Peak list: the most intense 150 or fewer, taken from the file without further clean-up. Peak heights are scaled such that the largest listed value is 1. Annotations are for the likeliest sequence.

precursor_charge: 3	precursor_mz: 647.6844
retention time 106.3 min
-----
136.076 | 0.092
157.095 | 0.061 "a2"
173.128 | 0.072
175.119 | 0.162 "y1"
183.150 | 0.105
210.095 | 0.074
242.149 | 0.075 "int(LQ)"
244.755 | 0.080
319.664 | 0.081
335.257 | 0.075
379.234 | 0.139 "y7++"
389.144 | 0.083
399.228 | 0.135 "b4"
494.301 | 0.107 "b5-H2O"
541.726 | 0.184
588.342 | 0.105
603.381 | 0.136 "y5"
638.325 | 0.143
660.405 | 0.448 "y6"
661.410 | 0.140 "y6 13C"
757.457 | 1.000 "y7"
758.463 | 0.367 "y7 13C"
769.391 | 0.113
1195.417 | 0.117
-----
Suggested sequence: SPLTILQDDNSPGTLTLR
Assignment confidence: fairly high, 90%
Runners-up: none
Mods: none
Elemental formula: C83H141N23O30
Theoretical neutral mass: 1940.0215 Da
Precursor error: +5.1 ppm
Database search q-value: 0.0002
Species: Mus musculus
Measured neutral mass: 1940.031 Da

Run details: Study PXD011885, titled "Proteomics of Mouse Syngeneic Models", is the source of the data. The analysed material came from Mus musculus. Experimental condition: strain: F9; tumor type: teratocarcinoma; extract: membrane-enriched fraction. For digestion, trypsin was used. Measured on Q Exactive (HCD).